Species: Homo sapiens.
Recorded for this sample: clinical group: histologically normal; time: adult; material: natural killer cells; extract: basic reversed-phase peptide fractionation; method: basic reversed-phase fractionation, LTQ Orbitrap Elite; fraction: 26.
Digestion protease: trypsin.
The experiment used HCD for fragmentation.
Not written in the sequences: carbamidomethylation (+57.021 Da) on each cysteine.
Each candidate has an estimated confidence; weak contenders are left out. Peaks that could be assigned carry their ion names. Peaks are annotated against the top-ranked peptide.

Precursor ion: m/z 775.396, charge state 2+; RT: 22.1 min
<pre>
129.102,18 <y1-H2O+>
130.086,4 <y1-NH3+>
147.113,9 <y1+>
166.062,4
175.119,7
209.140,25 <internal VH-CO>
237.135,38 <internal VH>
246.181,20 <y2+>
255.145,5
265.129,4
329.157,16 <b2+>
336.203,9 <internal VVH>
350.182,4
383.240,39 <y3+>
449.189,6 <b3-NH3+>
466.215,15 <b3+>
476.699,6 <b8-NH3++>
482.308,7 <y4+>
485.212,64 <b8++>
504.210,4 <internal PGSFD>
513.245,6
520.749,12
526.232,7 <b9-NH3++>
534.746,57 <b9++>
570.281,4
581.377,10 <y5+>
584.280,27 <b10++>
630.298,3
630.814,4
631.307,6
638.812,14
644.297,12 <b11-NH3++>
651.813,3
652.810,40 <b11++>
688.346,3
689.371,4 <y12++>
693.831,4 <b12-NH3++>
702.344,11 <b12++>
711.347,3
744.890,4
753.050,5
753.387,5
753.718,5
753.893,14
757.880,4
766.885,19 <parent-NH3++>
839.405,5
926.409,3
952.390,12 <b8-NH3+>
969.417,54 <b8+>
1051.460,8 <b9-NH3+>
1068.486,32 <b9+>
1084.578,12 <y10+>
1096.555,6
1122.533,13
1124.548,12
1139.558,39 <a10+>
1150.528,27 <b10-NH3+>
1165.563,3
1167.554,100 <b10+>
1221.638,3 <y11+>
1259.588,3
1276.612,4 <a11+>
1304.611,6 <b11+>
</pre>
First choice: [Carbamyl]-ERHPGSFDVVHVK
Conf.: confident
Mods: carbamylation on the N-terminus
Monoisotopic mass: 1548.7797 Da
Matched intensity: 82%
Residues whose order the peaks leave open: P4-D8